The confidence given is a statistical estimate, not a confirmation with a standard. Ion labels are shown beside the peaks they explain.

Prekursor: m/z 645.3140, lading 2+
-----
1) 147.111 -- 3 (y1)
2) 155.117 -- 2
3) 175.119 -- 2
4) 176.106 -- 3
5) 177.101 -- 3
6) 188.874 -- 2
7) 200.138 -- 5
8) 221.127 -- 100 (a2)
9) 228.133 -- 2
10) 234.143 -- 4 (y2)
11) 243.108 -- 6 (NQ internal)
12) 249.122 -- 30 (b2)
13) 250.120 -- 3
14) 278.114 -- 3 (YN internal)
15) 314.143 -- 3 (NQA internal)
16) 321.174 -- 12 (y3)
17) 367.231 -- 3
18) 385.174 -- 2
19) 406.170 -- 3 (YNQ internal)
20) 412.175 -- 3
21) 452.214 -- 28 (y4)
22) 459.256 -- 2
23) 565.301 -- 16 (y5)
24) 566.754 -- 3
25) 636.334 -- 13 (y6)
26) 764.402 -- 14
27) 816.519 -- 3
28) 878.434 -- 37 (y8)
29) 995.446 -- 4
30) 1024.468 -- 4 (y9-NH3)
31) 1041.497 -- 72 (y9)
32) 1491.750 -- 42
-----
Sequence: TFYNQAIMSSK (very strong)
Mods: none; Chemical formula: C57H88N14O18S; Precursor error: +1.0 ppm; Explained intensity: 78%; Backbone bonds with an ion: 8 of 10; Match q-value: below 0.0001; Protein's organism: Homo sapiens; Neutral mass: 1288.613 Da; Residues the ladder does not order: T1-F2, N4-Q5

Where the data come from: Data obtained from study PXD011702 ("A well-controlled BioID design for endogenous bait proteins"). Source organism: Homo sapiens. Recorded for this sample: strain: HCT116; material: cells; treatment: doxorubicin and biotin; dose: doxorubicin 1 µM; biotin 50 µM; time: 24 h; medium: McCoy's 5A with dialyzed FBS; extract: streptavidin enrichment of biotinylated proteins. The protein sample was treated with trypsin for digestion. For these measurements the instrument was Q Exactive. Where isotope peaks gave a fragment's charge, it was converted to its singly charged m/z.